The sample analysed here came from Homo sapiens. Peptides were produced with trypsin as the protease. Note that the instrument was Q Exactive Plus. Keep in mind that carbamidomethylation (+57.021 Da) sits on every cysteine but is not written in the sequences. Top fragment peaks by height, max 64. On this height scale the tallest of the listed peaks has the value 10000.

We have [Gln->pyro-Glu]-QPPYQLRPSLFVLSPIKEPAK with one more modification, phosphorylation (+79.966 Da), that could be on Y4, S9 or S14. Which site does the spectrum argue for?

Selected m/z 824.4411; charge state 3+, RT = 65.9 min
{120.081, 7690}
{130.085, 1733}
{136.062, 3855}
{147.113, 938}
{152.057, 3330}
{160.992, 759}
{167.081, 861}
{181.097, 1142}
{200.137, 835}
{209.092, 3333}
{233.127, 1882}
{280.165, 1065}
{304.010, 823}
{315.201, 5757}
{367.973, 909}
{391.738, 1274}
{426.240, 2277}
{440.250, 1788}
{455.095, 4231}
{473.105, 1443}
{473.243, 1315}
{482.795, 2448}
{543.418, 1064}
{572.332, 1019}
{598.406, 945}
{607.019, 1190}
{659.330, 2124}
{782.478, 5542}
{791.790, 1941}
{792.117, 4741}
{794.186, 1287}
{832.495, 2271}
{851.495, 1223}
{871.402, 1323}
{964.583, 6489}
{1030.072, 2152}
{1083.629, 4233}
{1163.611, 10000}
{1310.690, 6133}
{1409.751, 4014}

b10 at 1163.611, b11 at 1310.690 and b12 at 1409.751: consistent with S14, not with S9. The site that agrees with b10 at 1163.611, b11 at 1310.690 and b12 at 1409.751 is S14 and not Y4. [Gln->pyro-Glu]-QPPYQLRPSLFVLS[Phospho]PIKEPAK, modified at S14.

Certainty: 99%
Peak assignments:
imm(F): 120.08
y1-NH3: 130.09
y1: 147.11
a2: 181.10
y2-H2O: 200.14
b2: 209.09
y3: 315.20
y7^2+: 391.74
y4-H2O: 426.24
b8-H2O^2+: 473.24
y9-H3PO4^2+: 482.80
y5: 572.33
y7: 782.48
precursor-H3PO4^3+: 791.79
precursor-H3PO4^3+ M+1: 792.12
y15-H3PO4^2+: 832.50
y8-H3PO4: 851.50
y9-H3PO4: 964.58
b18-H3PO4^2+: 1030.07
b10: 1163.61
b11: 1310.69
b12: 1409.75